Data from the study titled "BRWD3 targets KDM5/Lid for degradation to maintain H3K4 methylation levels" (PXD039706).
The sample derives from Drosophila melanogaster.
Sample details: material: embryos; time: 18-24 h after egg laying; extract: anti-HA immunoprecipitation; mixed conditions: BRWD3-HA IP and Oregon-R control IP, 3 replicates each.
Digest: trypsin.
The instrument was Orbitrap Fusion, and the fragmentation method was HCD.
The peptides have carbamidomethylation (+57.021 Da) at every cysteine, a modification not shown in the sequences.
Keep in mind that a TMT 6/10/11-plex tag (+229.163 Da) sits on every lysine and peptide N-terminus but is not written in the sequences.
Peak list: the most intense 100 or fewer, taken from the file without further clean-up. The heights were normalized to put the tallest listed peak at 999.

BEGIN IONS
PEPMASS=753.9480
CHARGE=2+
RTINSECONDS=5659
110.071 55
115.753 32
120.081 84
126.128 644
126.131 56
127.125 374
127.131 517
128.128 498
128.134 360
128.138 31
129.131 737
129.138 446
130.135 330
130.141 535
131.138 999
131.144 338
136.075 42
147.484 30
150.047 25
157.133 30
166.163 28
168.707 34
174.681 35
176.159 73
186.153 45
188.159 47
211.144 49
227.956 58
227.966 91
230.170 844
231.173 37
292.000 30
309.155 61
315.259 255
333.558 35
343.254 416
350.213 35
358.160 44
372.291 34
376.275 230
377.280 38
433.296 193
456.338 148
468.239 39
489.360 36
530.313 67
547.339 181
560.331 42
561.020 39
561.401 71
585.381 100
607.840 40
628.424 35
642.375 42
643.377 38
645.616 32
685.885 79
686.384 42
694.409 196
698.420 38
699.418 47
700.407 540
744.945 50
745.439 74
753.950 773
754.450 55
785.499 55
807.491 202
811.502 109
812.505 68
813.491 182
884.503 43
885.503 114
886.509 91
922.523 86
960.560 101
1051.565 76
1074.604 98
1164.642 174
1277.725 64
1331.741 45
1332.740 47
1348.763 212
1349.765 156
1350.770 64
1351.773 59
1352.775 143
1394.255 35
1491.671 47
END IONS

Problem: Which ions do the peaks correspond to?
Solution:
120.081 → immonium F
126.128 → reporter ion
126.131 → reporter ion
127.125 → reporter ion
127.131 → reporter ion
128.128 → reporter ion
128.134 → reporter ion
128.138 → reporter ion
129.131 → reporter ion
129.138 → reporter ion
130.135 → reporter ion
130.141 → reporter ion
131.138 → reporter ion
131.144 → reporter ion
230.170 → cleaved tag
231.173 → cleaved tag isotope
315.259 → a1
343.254 → b1
358.160 → int LQ[Deamidated]D
376.275 → y1
377.280 → y1 isotope
433.296 → y2
456.338 → b2
530.313 → y3-NH3
547.339 → y3
585.381 → b3
694.409 → y4
700.407 → b4
744.945 → precursor-H2O++
745.439 → precursor-NH3++
753.950 → precursor++
754.450 → precursor++ isotope
785.499 → a5
807.491 → y5
813.491 → b5
922.523 → y6
960.560 → b6
1051.565 → y7
1074.604 → b7
1164.642 → y8

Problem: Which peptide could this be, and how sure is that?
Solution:
1. LLQ[Deamidated]DLFNGK, 99%